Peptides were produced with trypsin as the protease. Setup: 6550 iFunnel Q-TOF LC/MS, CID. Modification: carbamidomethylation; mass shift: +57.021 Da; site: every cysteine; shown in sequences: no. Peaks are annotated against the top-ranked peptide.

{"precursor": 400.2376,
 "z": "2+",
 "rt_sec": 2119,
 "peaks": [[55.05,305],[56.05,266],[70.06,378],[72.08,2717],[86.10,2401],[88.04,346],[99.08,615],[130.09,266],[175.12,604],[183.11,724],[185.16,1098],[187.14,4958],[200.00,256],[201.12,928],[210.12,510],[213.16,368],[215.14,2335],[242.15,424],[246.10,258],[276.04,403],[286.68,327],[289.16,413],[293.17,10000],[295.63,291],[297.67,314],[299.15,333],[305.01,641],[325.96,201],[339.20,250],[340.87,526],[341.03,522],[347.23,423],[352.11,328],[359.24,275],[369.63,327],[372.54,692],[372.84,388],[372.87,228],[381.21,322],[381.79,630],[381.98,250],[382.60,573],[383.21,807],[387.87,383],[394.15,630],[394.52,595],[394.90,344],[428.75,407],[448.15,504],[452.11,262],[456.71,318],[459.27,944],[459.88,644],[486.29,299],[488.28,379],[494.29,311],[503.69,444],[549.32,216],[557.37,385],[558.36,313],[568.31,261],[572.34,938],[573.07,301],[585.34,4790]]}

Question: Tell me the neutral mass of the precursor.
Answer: The m/z less the proton mass (1.00728), all multiplied by 2, is 798.461 Da.

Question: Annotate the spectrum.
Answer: immonium P = 70.06; immonium L/I = 86.10; y1 = 175.12; a2 = 187.14; b2 = 215.14; y5++ = 293.17; y3 = 359.24; y4 = 488.28; y5-NH3 = 568.31; y5 = 585.34

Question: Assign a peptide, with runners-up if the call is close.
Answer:
1. TLPELAR [85%]

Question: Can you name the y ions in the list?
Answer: y1, y3, y4 and y5.

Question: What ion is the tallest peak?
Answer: Peak at m/z 293.17, assigned y5++: the last 5 residues (PELAR), charge 2+.

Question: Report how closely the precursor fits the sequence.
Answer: A theoretical m/z of 400.2373 puts the error at +0.9 ppm.

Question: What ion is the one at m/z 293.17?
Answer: The signal at m/z 293.17 corresponds to y5++, namely the last 5 residues (PELAR), charge 2+.